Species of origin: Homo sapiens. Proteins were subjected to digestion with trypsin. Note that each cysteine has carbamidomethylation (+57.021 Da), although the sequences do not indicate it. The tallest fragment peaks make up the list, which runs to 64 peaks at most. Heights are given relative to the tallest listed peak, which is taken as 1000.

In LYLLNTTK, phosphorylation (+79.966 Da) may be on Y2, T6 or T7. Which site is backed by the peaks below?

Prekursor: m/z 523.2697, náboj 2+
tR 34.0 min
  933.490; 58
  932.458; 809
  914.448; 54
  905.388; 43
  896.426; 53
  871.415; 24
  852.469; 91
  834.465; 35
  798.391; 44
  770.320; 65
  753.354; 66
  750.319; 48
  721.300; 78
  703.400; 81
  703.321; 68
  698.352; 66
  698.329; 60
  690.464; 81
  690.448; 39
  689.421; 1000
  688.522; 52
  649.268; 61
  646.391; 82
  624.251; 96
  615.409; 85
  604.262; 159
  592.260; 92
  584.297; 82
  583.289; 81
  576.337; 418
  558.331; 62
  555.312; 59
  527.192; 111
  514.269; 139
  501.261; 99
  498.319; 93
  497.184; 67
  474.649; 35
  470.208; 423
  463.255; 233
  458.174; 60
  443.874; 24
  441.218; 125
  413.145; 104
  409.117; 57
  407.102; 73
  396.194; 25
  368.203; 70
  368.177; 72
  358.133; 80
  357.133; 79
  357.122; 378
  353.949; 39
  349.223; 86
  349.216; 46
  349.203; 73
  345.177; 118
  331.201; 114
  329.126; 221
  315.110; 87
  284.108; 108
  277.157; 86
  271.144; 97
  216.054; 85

There is a fit between b3 at 470.208, y5 at 576.337 and y6 at 689.421 and Y2, and none between b3 at 470.208, y5 at 576.337 and y6 at 689.421 and T6. ion(s): b3 at 470.208, y5 at 576.337 and y6 at 689.421 | fits: Y2 | does not fit: T7. The modification is assigned to Y2: LY(ph)LLNTTK.

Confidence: 99%
Fragment assignments: {"349.203": "y3", "463.255": "y4", "576.337": "y5", "689.421": "y6", "932.458": "y7", "357.122": "b2", "470.208": "b3", "583.289": "b4", "798.391": "b6", "331.201": "y3-H2O", "558.331": "y5-H2O", "914.448": "y7-H2O", "329.126": "a2", "514.269": "p-H2O^2"}